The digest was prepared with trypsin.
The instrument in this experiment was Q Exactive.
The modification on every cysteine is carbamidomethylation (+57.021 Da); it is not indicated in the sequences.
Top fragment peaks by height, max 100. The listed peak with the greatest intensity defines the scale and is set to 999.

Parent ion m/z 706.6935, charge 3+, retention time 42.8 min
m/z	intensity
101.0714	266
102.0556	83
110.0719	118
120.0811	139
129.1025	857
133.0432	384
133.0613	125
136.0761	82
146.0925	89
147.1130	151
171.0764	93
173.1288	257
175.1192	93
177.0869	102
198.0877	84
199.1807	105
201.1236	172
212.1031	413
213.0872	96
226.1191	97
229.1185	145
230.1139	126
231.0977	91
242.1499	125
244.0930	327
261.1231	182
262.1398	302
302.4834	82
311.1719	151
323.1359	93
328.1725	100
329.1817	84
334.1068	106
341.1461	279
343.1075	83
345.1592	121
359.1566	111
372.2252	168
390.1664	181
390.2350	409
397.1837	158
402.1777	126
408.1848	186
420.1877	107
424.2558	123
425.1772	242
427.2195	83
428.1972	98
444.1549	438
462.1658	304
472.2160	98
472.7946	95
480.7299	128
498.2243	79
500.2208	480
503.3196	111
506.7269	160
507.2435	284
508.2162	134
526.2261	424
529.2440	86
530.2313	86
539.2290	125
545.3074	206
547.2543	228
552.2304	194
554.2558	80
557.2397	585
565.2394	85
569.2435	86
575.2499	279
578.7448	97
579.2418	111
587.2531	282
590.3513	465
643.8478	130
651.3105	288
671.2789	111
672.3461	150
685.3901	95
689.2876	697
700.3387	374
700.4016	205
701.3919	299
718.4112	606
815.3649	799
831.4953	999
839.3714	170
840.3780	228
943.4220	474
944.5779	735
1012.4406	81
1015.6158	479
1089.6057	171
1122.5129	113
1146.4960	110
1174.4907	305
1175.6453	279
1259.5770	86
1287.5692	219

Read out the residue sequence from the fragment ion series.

With a charge of 3+, the precursor at m/z 706.6935 amounts to 2117.059 Da as a neutral molecule.

The y series goes from the C-terminus, and its starting value is water plus a proton (19.018):
y1 147.1130: +128.0952 = K
y2 262.1398: +115.0268 = D
y3 390.2350: +128.0952 = K
y4 503.3196: +113.0846 = L/I
y5 590.3513: +87.0317 = S
y6 718.4112: +128.0599 = Q
y7 831.4953: +113.0841 = L/I
y8 944.5779: +113.0826 = L/I
y9 1015.6158: +71.0379 = A
y10 1175.6453: +160.0295 = C(+57.02)
Between the last y ion and the whole peptide (MH+): 942.42 = a stretch that the mass alone does not identify

b ladder, read from the N-terminal end, beginning with a proton (1.007):
b 328.1725: +327.1652 = a stretch that the mass alone does not identify
b 500.2208: +172.0483 = possibly D + G (order not shown)
b 587.2531: +87.0323 = S
b 700.3387: +113.0856 = L/I
b 815.3649: +115.0262 = D
b 943.4220: +128.0571 = Q
b 1174.4907: +231.0687 = possibly A + C(+57.02) (order not shown)
b 1287.5692: +113.0785 = L/I

So far the sequence reads (327.1652 Da)(172.0483 Da)SLDQCALLQSLKDK, with masses in place of the unread parts. L = Leu or Ile.

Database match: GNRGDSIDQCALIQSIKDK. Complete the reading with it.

Gap 327.1652 -> GNR (327.166)
Gap 172.0483 -> GD (172.048)
The peptide's calculated mass is 2117.054 Da.

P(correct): 0.99
Matched peaks: 147.1130: y1, 262.1398: y2, 390.2350: y3, 503.3196: y4, 590.3513: y5, 718.4112: y6, 831.4953: y7, 944.5779: y8, 472.7946: y8(2+), 1015.6158: y9, 1175.6453: y10, 328.1725: b3, 500.2208: b5, 587.2531: b6, 700.3387: b7, 815.3649: b8, 408.1848: b8(2+), 943.4220: b9, 472.2160: b9(2+), 552.2304: b10(2+), 1174.4907: b11, 1287.5692: b12, 129.1025: y1-H2O, 372.2252: y3-H2O, 700.4016: y6-H2O, 643.8478: y11-NH3(2+), 569.2435: b6-H2O, 578.7448: b11-H2O(2+), 579.2418: b11-NH3(2+), 672.3461: a7, 1146.4960: a11, 1259.5770: a12, 173.1288: internal SI-CO, 201.1236: internal SI, 229.1185: internal ID, 242.1499: internal IQ, 244.0930: internal DQ, 311.1719: internal IQS-H2O, 329.1817: internal IQS, 345.1592: internal CAL, 101.0714: immonium Q, 133.0432: immonium C(cam)